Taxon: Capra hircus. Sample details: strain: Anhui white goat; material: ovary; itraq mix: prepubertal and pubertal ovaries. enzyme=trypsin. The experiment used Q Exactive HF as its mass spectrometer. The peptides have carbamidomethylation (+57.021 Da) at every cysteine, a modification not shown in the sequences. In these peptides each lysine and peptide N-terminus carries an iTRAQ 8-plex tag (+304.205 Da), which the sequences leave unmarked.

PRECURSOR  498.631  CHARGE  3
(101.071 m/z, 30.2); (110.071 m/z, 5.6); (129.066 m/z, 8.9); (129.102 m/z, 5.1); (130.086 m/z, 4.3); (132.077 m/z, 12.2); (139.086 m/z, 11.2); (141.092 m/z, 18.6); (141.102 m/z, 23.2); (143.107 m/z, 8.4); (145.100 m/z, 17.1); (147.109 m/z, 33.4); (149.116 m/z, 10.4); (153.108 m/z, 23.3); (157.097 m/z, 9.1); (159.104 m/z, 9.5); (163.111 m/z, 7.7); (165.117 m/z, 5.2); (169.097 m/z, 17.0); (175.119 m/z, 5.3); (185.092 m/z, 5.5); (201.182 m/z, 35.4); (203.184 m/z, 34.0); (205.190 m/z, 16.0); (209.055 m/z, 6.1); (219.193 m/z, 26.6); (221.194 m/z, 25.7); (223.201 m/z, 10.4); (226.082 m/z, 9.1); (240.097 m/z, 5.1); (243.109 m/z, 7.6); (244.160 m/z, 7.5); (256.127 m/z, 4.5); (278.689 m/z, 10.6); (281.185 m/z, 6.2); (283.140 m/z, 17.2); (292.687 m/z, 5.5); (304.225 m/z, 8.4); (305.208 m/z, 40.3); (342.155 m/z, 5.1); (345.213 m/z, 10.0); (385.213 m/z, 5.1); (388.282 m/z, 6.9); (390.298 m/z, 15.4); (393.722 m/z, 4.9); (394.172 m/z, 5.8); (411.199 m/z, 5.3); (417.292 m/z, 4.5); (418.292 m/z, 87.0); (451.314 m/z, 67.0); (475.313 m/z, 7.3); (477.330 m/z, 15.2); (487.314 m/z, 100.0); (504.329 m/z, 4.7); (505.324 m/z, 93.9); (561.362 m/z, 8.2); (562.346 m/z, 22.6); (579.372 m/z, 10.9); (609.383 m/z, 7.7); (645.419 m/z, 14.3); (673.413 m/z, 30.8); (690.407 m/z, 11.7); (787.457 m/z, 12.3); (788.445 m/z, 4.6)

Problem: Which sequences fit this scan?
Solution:
1) LSPANQQK (99%)

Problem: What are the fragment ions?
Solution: 451.31 y1 +K, 579.37 y2 +Q, 418.29 b1 +L, 505.32 b2 +S, 673.41 b4 +PA, 787.46 b5 +N, 561.36 y2-18, 562.35 y2-17, 690.41 y3-17, 487.31 b2-18, 390.30 a1, 477.33 a2, 645.42 a4, 141.10 int. PA-28, 157.10 int. SP-28, 169.10 int. PA, 185.09 int. SP, 243.11 int. NQ, 256.13 int. SPA, 283.14 int. PAN, 101.07 immonium Q, 305.21 intact tag

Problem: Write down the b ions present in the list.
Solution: b1, b2, b4 and b5.

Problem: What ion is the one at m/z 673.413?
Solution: m/z 673.413 is identified as b4, representing the first 4 residues (LSPA), charge 1+.